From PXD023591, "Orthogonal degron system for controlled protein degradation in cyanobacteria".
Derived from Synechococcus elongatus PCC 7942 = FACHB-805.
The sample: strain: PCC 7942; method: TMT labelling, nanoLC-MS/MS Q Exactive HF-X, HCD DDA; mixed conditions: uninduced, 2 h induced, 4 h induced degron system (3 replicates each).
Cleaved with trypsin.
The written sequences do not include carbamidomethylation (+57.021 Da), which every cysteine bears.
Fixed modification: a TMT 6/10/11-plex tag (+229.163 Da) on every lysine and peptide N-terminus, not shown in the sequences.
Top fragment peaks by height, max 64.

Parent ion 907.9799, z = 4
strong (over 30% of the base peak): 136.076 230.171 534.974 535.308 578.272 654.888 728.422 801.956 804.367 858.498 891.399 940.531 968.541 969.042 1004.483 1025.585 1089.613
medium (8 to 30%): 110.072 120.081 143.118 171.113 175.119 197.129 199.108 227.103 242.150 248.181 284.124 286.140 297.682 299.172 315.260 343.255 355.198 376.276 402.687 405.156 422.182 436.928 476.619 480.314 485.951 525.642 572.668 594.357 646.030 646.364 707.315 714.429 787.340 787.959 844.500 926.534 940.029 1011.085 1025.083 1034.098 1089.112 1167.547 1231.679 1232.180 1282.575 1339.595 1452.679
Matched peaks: y1 at 175.119; y3 at 422.182; y5 at 578.272; y6 at 707.315; y7 at 804.367; y7++ at 402.687; y8 at 891.399; y9 at 1004.483; y10 at 1167.547; y11 at 1282.575; y12 at 1339.595; y13 at 1452.679; b1 at 343.255; b2 at 480.314; b3 at 594.357; b3++ at 297.682; b7++ at 654.888; b7+++ at 436.928; b8++ at 728.422; b8+++ at 485.951; b9++ at 801.956; b9+++ at 534.974; b10++ at 858.498; b10+++ at 572.668; b11++ at 940.029; b12++ at 968.541; b12+++ at 646.030; b13++ at 1025.083; b14++ at 1089.112; b17++ at 1231.679; y3-NH3 at 405.156; y7-NH3 at 787.340; a1 at 315.260; internal GL-CO at 143.118; internal GL at 171.113; internal PE-CO at 199.108; internal PE at 227.103; internal LQ at 242.150; internal PEG at 284.124; internal LGD at 286.140; internal GLQ at 299.172; imm(H) at 110.072; imm(F) at 120.081; imm(Y) at 136.076; tag ion at 230.171; b9+++ isotope at 535.308; b12+++ isotope at 646.364; b11++ isotope at 940.531; b12++ isotope at 969.042; b13++ isotope at 1025.585; b14++ isotope at 1089.613; b17++ isotope at 1232.180
Assignment: LHNIEKDFFIYGLQLGDYLSPEGVSCR
How sure: high
Calculated monoisotopic mass: 3627.8801 Da
Share of listed intensity explained: 92%
Bonds covered: 21 of 26
Source protein: Branched-chain-amino-acid aminotransferase (ilvE, Q31PG0)
Residues: 113-139
Taxon: Synechococcus elongatus
Precursor neutral mass: 3627.890 Da
Residues the ladder does not order: I4-D7, G23-V24, S25-C26